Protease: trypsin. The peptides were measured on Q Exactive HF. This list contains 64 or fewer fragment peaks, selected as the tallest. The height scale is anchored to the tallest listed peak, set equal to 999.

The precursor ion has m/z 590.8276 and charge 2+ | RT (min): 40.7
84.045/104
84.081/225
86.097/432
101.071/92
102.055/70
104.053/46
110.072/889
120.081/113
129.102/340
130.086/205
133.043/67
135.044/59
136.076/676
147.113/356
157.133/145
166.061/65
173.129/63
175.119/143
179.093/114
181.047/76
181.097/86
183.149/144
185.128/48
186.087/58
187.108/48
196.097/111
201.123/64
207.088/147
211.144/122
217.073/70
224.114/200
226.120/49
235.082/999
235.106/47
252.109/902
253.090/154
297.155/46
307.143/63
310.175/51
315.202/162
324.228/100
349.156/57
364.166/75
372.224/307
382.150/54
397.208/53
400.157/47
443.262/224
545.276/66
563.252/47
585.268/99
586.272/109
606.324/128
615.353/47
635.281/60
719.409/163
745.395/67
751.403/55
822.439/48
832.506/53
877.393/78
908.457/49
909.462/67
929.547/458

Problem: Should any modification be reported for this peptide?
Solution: Nope.

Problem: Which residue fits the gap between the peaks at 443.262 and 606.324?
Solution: Difference 163.062, in line with tyrosine (Y) (residue mass 163.063).

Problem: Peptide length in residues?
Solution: Peptide length = 11 residues.

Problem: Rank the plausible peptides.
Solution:
1. NHPILYAGPAK (prob. 99%)

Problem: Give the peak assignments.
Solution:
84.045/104 [unassigned]
84.081/225 [immonium K-17]
86.097/432 [immonium L/I]
101.071/92 [unassigned]
102.055/70 [unassigned]
104.053/46 [unassigned]
110.072/889 [immonium H]
120.081/113 [unassigned]
129.102/340 [y1-18]
130.086/205 [y1-17]
133.043/67 [unassigned]
135.044/59 [unassigned]
136.076/676 [immonium Y]
147.113/356 [y1]
157.133/145 [unassigned]
166.061/65 [unassigned]
173.129/63 [unassigned]
175.119/143 [unassigned]
179.093/114 [unassigned]
181.047/76 [unassigned]
181.097/86 [unassigned]
183.149/144 [int(PI-28)]
185.128/48 [unassigned]
186.087/58 [unassigned]
187.108/48 [unassigned]
196.097/111 [unassigned]
201.123/64 [y2-17]
207.088/147 [unassigned]
211.144/122 [int(PI)]
217.073/70 [unassigned]
224.114/200 [a2]
226.120/49 [int(AGP)]
235.082/999 [b2-17]
235.106/47 [int(YA)]
252.109/902 [b2]
253.090/154 [unassigned]
297.155/46 [int(AGPA)]
307.143/63 [unassigned]
310.175/51 [unassigned]
315.202/162 [y3]
324.228/100 [int(PIL)]
349.156/57 [unassigned]
364.166/75 [unassigned]
372.224/307 [y4]
382.150/54 [unassigned]
397.208/53 [unassigned]
400.157/47 [unassigned]
443.262/224 [y5]
545.276/66 [unassigned]
563.252/47 [unassigned]
585.268/99 [unassigned]
586.272/109 [unassigned]
606.324/128 [y6]
615.353/47 [int(PILYAG)]
635.281/60 [unassigned]
719.409/163 [y7]
745.395/67 [unassigned]
751.403/55 [unassigned]
822.439/48 [unassigned]
832.506/53 [unassigned]
877.393/78 [unassigned]
908.457/49 [unassigned]
909.462/67 [unassigned]
929.547/458 [y9]

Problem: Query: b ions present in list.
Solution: b2.

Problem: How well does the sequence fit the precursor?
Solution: +0.5 ppm, based on a calculated m/z of 590.8273.

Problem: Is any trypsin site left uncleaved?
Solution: Count: 0.

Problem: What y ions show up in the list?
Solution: y1, y3, y4, y5, y6, y7 and y9.